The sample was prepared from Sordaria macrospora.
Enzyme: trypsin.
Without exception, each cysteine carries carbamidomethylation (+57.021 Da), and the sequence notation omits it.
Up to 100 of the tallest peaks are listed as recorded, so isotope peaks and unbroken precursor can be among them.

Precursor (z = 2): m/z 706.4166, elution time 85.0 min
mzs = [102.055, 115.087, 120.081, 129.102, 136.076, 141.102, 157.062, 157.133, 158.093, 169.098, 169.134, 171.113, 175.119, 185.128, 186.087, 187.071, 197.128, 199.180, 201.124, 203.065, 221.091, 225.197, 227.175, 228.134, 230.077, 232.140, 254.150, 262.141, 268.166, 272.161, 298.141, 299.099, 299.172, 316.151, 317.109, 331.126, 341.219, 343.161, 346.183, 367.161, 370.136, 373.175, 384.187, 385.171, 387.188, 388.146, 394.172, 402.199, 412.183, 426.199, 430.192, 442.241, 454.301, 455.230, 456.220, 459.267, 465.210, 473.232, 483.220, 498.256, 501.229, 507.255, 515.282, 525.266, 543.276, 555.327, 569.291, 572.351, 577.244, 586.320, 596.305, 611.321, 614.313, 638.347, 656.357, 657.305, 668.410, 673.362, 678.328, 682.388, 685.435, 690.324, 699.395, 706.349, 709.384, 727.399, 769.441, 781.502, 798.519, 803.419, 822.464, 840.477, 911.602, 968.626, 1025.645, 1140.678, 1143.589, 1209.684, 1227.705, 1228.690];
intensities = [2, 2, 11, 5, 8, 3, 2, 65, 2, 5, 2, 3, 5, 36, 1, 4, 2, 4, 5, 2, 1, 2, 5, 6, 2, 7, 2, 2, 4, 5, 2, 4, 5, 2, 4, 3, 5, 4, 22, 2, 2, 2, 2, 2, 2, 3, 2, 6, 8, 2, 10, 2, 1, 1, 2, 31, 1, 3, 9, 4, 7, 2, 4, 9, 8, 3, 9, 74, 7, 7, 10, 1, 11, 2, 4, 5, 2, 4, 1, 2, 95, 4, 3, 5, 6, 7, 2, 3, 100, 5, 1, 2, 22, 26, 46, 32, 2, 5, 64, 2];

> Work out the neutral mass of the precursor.
Computed: 1410.819 Da. Method: (m/z − 1.00728) × 2.

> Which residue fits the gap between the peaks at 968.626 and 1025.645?
A residue mass of 57.021, that of glycine (G), matches the observed gap of 57.019.

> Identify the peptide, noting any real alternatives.
1. ALSDGGLLILLNGR (confidence 0.99)

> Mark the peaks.
157.133 [a2], 158.093 [y1-NH3], 171.113 [internal GL], 175.119 [y1], 185.128 [b2], 199.180 [internal LL-CO], 201.124 [internal LS], 203.065 [internal SD], 227.175 [internal LL], 228.134 [internal LN], 230.077 [internal DGG], 232.140 [y2], 254.150 [b3-H2O], 272.161 [b3], 298.141 [internal LSD-H2O], 316.151 [internal LSD], 317.109 [internal SDGG], 341.219 [internal LLN], 343.161 [internal DGGL], 346.183 [y3], 387.188 [b4], 426.199 [b5-H2O], 442.241 [y4-NH3], 454.301 [internal ILLN], 459.267 [y4], 473.232 [a6], 483.220 [b6-H2O], 501.229 [b6], 555.327 [y5-NH3], 572.351 [y5], 586.320 [a7], 596.305 [b7-H2O], 614.313 [b7], 668.410 [y6-NH3], 685.435 [y6], 709.384 [b8-H2O], 727.399 [b8], 798.519 [y7], 822.464 [b9-H2O], 840.477 [b9], 911.602 [y8], 968.626 [y9], 1025.645 [y10], 1140.678 [y11], 1209.684 [y12-H2O], 1227.705 [y12]